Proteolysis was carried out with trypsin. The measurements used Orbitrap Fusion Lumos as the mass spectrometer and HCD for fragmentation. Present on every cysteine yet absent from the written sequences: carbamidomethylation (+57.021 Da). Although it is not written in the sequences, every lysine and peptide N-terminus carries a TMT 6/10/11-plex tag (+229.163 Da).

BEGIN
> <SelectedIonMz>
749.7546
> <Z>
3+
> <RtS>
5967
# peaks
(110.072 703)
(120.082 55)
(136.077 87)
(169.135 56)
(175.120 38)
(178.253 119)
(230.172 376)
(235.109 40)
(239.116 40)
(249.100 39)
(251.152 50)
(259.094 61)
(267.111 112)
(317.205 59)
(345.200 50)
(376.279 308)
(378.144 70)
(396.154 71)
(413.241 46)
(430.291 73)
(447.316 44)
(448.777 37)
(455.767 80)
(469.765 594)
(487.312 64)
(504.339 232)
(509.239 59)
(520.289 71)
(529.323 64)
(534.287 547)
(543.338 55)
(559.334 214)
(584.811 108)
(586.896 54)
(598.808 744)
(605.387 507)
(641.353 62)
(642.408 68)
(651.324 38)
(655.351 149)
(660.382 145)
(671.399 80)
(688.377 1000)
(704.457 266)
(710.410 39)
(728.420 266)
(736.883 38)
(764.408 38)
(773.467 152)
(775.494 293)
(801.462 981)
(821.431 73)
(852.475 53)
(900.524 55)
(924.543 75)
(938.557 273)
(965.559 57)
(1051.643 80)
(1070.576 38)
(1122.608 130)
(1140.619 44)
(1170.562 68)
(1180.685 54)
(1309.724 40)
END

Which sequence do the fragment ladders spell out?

Precursor: m/z 749.7546; charge: 3+; neutral mass: 2246.242 Da.

Series: y; read from: C-terminus; start: water plus a proton (19.018):
y1 376.279: +357.261 = K(+229.16)
y2 504.339: +128.060 = Q
y3 605.387: +101.048 = T
y4 704.457: +99.070 = V
y5 775.494: +71.037 = A
y6 938.557: +163.063 = Y
y7 1051.643: +113.086 = L/I
y8 1180.685: +129.042 = E
y9 1309.724: +129.039 = E
Taking the last y ion from MH+ leaves 937.53 = a gap that this step does not resolve

b-ion ladder, read starting at the N-terminus, from a single proton (1.007):
b1 317.205: +316.198 = S with the terminal +229.16
b2 430.291: +113.086 = L/I
b3 559.334: +129.043 = E
b4 688.377: +129.043 = E
b5 801.462: +113.085 = L/I

Between the cleavages of b 801.462 and y 1309.724, by the precursor mass: 137.07 = H

This spectrum was matched to SIEEIHEEIYAVTQK, which has a computed mass of 2246.220 Da. These steps cannot tell L from I.

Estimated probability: 0.99
Peak assignments:
ion	m/z
y1 +K	376.279
y2 +Q	504.339
y3 +T	605.387
y4 +V	704.457
y5 +A	775.494
y6 +Y	938.557
y7 +I	1051.643
y8 +E	1180.685
y9 +E	1309.724
b1 +S	317.205
b2 +I	430.291
b3 +E	559.334
b4 +E	688.377
b5 +I	801.462
b6 2+ +H	469.765
b7 2+ +E	534.287
b8 2+ +E	598.808
b9 2+ +I	655.351
b10 2+ +Y	736.883
y2-NH3	487.312
a4	660.382
a5	773.467
internal-YA	235.109
internal-HE-CO	239.116
internal-HE-H2O	249.100
internal-IH	251.152
internal-EE	259.094
internal-HE	267.111
internal-HEE-H2O	378.144
internal-HEE	396.154
internal-EEIH	509.239
immonium H	110.072
immonium Y	136.077
cleaved tag	230.172